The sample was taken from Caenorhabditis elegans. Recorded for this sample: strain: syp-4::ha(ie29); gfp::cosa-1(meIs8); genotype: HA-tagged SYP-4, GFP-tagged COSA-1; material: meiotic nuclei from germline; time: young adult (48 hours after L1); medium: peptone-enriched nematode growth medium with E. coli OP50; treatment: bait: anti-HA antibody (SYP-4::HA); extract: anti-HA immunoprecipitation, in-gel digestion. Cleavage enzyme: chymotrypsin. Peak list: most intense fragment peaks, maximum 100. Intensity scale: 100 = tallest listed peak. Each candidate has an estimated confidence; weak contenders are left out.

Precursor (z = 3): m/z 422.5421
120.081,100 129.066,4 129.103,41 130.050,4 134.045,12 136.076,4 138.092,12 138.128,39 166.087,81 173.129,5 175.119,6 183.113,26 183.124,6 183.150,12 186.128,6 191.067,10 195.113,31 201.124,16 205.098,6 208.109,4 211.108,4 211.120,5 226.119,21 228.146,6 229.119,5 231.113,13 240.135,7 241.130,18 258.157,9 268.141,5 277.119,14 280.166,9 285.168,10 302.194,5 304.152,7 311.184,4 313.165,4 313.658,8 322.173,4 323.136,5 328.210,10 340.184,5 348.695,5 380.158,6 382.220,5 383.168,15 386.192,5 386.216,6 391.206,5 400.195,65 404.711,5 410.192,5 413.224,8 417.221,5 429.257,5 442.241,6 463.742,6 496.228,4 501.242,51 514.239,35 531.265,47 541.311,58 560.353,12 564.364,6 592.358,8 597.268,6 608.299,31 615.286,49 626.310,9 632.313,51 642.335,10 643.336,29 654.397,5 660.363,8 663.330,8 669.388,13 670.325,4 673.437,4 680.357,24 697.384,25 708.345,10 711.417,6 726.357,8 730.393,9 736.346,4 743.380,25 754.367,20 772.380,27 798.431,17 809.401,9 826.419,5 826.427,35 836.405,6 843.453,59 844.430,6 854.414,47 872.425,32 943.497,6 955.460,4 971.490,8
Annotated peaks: 166.087 y1 +F, 258.157 b2 +TR, 386.216 b4 +AG, 501.242 b5 +D, 615.286 b6 +N, 743.380 b7 +K, 872.425 b8 +E, 971.490 b9 +V, 277.119 y2-H2O, 496.228 y9-NH3^2, 241.130 b2-NH3, 311.184 b3-H2O, 726.357 b7-NH3, 854.414 b8-H2O, 844.430 a8, 943.497 a9, 285.168 int. RAG, 400.195 int. RAGD, 120.081 F immonium
Candidates:
  TRAGDNKEVEF, 0.99
PTMs: none
Chemical formula: C53H84N16O20
Calculated monoisotopic mass: 1264.6048 Da
Bonds covered: 8 of 10
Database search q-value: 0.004
From protein: Probable voltage-dependent anion-selective channel (vdac-1, Q21752)
Protein positions: 32-42
Taxon: Caenorhabditis elegans
Precursor neutral mass: 1264.604 Da
Specificity: one end was not made by the enzyme
Order not shown by the fragments: T1-R2, A3-G4